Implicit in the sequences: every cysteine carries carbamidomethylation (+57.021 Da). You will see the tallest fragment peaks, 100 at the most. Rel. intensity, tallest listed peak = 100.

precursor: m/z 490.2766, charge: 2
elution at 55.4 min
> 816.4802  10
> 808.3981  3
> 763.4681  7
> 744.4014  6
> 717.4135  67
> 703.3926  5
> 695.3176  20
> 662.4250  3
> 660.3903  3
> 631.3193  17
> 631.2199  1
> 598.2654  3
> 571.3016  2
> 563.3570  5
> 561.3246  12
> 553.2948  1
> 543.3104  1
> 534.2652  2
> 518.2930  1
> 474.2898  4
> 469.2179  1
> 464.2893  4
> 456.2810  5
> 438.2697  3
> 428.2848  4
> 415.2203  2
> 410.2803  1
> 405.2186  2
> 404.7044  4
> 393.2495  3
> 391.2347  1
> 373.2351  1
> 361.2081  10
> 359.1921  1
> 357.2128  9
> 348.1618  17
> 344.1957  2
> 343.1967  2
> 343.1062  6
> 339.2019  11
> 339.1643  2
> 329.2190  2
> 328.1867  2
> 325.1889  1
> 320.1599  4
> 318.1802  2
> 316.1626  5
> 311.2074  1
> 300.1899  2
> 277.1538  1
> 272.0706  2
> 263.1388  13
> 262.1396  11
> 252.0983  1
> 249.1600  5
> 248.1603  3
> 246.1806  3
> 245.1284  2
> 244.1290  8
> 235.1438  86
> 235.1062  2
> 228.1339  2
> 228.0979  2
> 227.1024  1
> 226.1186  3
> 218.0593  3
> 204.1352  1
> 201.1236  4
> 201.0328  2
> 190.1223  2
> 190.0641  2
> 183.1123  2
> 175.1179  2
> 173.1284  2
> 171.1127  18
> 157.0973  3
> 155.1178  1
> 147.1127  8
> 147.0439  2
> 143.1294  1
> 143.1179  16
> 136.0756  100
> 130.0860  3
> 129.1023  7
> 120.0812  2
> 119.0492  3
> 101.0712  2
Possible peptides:
1. YVGVSLVDK	confident, 99%
Modifications: none; Chemical formula: C45H74N10O14; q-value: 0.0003; Protein match: D-3-phosphoglycerate dehydrogenase (AXG93_1333s1150, A0A176WQX5); Residues: 221-229; Order taken from the database: none
Fragment matches: Imm-Y = 136.0756, a2 = 235.1438, y7 = 717.4135, b2 = 263.1388, y5 = 561.3246, y2 = 262.1396, y3 = 361.2081, y8 = 816.4802, internal GVSL = 357.2128, y2-18 = 244.1290, y1 = 147.1127, y1-18 = 129.1023, y4-18 = 456.2810, b3 = 320.1599, y4 = 474.2898, internal SL = 201.1236, y6 = 660.3903, y1-17 = 130.0860, internal VG = 157.0973, internal SLVD = 415.2203, internal SL-28 = 173.1284, internal VSL = 300.1899, internal SL-18 = 183.1123, internal LVD = 328.1867, y3-18 = 343.1967, b2-18 = 245.1284, y5-18 = 543.3104

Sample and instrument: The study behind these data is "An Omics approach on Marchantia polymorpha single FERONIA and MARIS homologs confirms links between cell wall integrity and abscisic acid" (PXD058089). Species of origin: Marchantia polymorpha. Recorded for this sample: run type: fraction series; material: thallus with rhizoids; pooled conditions: Tak-1, Tak-2, Mpfer-1, Mpmri-1; extract: strong cation exchange fractionation; fraction: SCX fraction 5. Proteins were subjected to digestion with trypsin. Mass spectrometer Q Exactive Plus, fragmentation HCD.